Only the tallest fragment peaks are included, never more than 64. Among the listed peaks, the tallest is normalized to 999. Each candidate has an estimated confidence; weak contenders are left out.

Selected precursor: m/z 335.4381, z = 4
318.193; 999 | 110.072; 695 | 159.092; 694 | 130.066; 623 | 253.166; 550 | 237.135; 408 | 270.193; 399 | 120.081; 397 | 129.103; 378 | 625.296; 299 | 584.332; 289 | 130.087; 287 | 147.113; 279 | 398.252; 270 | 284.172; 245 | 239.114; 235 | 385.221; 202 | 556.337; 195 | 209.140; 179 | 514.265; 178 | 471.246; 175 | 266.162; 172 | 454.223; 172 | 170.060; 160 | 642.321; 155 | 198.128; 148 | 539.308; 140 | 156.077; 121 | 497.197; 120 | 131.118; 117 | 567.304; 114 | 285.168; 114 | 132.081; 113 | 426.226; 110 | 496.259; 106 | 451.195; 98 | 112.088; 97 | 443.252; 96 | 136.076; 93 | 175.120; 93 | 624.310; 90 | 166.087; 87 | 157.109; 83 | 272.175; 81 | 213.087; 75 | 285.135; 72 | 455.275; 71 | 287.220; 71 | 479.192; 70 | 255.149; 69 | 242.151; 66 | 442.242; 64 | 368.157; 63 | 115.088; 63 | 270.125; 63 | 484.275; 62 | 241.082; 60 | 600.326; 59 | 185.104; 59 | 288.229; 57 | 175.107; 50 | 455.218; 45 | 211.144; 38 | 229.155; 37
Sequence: LRQWLQETHK
Assignment confidence: near certain
Not ruled out: none
Mods: none; Cleavages seen: 8 of 9; Measured neutral mass: 1337.723 Da; Order taken from the database: L1-R2
Assigned peaks: 110.07 (imm H) | 112.09 (imm R-NH3) | 129.10 (y1-H2O) | 130.09 (y1-NH3) | 147.11 (y1) | 159.09 (imm W) | 239.11 (TH internal) | 242.15 (LQ internal) | 253.17 (b2-NH3) | 266.16 (y2-H2O) | 270.19 (b2) | 284.17 (y2) | 285.17 (RQ internal) | 368.16 (ETH internal) | 385.22 (y3) | 398.25 (b3) | 471.25 (y7++) | 514.27 (y4) | 556.34 (a4) | 567.30 (b4-NH3) | 584.33 (b4) | 624.31 (y5-H2O) | 625.30 (y5-NH3) | 642.32 (y5)

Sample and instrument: In terms of species, the sample is from Homo sapiens. Experimental condition: strain: HEK293T; material: cells; method: Q Exactive, data-dependent MS/MS. enzyme=trypsin. Frag. method: HCD.